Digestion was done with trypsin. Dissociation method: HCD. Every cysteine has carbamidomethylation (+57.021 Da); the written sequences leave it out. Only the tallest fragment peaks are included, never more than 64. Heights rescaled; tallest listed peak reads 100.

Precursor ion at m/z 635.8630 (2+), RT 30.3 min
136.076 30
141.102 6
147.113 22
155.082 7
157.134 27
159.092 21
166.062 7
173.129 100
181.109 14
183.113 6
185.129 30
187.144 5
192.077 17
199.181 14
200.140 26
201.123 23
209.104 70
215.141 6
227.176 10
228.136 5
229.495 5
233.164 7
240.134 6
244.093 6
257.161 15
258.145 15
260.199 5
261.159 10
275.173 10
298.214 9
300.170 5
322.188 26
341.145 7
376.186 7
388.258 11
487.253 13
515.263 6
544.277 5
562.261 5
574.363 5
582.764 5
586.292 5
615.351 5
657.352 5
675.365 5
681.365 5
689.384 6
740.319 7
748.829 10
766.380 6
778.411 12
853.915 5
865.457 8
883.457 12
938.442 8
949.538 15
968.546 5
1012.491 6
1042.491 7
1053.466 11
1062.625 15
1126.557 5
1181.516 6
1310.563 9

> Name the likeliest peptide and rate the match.
AHLFIDSVIQK
Reliability: near certain, 99%

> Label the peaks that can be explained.
147.113 (y1); 275.173 (y2); 388.258 (y3); 574.363 (y5); 689.384 (y6); 949.538 (y8); 1062.625 (y9); 209.104 (b2); 322.188 (b3); 257.161 (y2-H2O); 258.145 (y2-NH3); 865.457 (b8-H2O); 181.109 (a2); 376.186 (int(FID))

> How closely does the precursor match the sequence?
Error in ppm: +2.6 (calculated m/z 635.8613).

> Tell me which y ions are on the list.
y1, y2, y3, y5, y6, y8 and y9.

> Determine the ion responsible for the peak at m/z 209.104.
Ion: b2. m/z: 209.104. Corresponds to the first 2 residues (AH), charge 1+.